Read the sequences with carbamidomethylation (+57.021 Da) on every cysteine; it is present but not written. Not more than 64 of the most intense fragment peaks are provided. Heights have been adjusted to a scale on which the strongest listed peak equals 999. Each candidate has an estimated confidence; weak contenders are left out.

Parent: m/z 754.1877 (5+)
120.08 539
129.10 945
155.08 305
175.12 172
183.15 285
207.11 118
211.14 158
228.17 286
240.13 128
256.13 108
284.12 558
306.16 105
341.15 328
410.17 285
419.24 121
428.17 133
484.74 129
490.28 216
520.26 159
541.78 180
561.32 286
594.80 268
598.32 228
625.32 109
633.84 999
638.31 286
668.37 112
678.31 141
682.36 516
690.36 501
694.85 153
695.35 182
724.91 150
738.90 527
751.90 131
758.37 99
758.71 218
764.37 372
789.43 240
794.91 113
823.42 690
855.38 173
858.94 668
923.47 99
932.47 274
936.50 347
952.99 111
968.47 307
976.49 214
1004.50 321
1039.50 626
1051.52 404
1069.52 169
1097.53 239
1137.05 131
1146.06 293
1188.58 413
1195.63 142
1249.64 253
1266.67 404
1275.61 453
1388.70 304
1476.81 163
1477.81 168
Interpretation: VKPFIEHCALAPLPGEGSFAGSILSHDFVEAALMR
ID confidence: confident, 98%
Mods: only the fixed ones
Calculated monoisotopic mass: 3765.9011 Da
Bonds covered: 24 of 34
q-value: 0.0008
Annotated peaks: b11²⁺ 633.84 | y15²⁺ 823.42 | y16²⁺ 858.94 | internal-PGE 284.12 | imm(F) 120.08 | b13²⁺ 738.90 | b12²⁺ 682.36 | y6 690.36 | y11 1275.61 | y10 1188.58 | b11 1266.67 | y9 1051.52 | y22³⁺ 764.37 | y8 936.50 | internal-PGEG 341.15 | y19²⁺ 1004.50 | internal-PG 155.08 | y12 1388.70 | y22²⁺ 1146.06 | b2 228.17 | y5 561.32 | y11²⁺ 638.31 | y17²⁺ 932.47 | y10²⁺ 594.80 | b11-NH3 1249.64 | y7 789.43 | y21²⁺ 1097.53 | b10²⁺ 598.32 | y4 490.28 | y12²⁺+i 695.35 | b9²⁺ 541.78 | y1 175.12 | b13+i 1477.81 | b13 1476.81 | b2-NH3 211.14 | y12²⁺ 694.85 | b10 1195.63 | internal-PGEGS 428.17 | y22-H2O²⁺ 1137.05 | y3 419.24 | y14²⁺ 794.91 | b11-NH3²⁺ 625.32 | y2 306.16 | y17-H2O²⁺ 923.47

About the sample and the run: This one is from Escherichia coli. Recorded for this sample: run type: fraction series; strain: K12; material: cells; treatment: photo-leucine labelling and in-cell UV crosslinking; dose: 0.75 mM photo-leucine; time: 22 h growth; medium: M9 minimal medium with 0.2% glucose; extract: membrane fraction, crosslinked peptides enriched by SCX and SEC; fraction: SCX20_SEC6. The digestion used trypsin. Tandem mass spectra were obtained on Orbitrap Fusion Lumos.